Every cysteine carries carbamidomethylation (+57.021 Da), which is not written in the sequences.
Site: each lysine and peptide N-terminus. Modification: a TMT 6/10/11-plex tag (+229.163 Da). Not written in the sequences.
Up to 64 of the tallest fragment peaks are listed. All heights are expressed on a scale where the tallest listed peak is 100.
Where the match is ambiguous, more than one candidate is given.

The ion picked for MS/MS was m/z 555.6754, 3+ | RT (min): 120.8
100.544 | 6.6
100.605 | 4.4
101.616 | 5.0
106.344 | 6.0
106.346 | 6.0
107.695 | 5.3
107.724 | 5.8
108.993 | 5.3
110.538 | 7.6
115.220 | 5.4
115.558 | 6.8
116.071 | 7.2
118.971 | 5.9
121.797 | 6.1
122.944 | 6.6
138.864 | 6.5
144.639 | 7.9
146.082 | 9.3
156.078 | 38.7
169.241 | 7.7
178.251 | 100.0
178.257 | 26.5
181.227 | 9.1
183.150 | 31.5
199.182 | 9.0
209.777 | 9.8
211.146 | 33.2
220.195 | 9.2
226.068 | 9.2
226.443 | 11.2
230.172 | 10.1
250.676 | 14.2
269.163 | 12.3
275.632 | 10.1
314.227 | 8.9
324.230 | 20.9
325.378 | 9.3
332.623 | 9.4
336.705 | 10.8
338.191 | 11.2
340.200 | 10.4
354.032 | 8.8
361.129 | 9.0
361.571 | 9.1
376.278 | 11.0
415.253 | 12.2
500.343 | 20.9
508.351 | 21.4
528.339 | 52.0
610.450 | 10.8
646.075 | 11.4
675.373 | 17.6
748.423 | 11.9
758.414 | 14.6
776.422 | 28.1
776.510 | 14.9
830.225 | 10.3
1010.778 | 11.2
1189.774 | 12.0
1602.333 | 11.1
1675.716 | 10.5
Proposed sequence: QGIM[Oxidation]TLPLILALH
Estimated probability: 99%
Modified residues: oxidation on M4
Formula: C74[13C]4H134N17[15N]O19S
Calculated monoisotopic mass: 1663.9898 Da
Precursor mass error: +8.7 ppm
Matched intensity: 34%
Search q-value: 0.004
Protein match: Polyprenyl synthetase (Dhaf_3361, B8G2M9)
Protein positions: 233-245
Taxon: Desulfitobacterium hafniense
Precursor neutral mass: 1664.004 Da
Cleavage: one end was not made by the enzyme
Residues the ladder does not order: Q1-G2, P7-L10
Annotation: 528.339 -> b3 | 156.078 -> y1 | 776.422 -> b5 | 508.351 -> internal-PLILA | 500.343 -> a3 | 324.230 -> internal-LPL | 675.373 -> b4 | 776.510 -> y7 | 758.414 -> b5-H2O | 269.163 -> y2 | 415.253 -> b2 | 748.423 -> a5 | 340.200 -> y3 | 230.172 -> intact tag

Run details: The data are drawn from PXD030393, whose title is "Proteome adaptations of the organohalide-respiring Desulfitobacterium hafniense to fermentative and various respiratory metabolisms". The sample analysed here came from Desulfitobacterium hafniense DCB-2. Recorded for this sample: strain: DCB-2; material: cells; extract: OFF-Gel peptide fraction; fraction: 10. Proteins were proteolysed with trypsin. Run on Orbitrap Fusion Lumos, fragmented with HCD.